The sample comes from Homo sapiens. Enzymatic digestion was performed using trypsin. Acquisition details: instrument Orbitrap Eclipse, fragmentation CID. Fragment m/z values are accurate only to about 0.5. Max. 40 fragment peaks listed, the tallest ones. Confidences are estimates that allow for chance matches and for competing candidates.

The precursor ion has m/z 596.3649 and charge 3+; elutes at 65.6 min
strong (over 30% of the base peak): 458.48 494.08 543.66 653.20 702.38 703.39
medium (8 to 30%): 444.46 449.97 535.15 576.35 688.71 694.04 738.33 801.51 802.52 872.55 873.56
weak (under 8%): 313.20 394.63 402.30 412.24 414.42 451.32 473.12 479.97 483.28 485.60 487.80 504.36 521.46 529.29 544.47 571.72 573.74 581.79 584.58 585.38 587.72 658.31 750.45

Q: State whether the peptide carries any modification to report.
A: Yes. The peptide carries the following: a TMTpro tag on K6.

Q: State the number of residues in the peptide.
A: It has 14 residues.

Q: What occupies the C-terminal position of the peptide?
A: It is arginine (R).

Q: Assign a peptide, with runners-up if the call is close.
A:
1) LAQVAK[TMTpro]AVTQALNR (99%)

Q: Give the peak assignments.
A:
y3 402.30
y6 702.38
y7 801.51
y8 872.55
y9++ 653.20
y10++ 688.71
y11++ 738.33
b3 313.20
b4 412.24
b5 483.28
b6++ 458.48
b7++ 494.08
b8++ 543.66
y12+++ or b8-NH3++ 535.15

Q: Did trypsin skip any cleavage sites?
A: 1, namely after K6.

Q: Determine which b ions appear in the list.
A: b3, b4, b5, b6, b7 and b8.

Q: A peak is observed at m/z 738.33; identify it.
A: The annotation at m/z 738.33 is y11++, which stands for the last 11 residues (VAKAVTQALNR), charge 2+.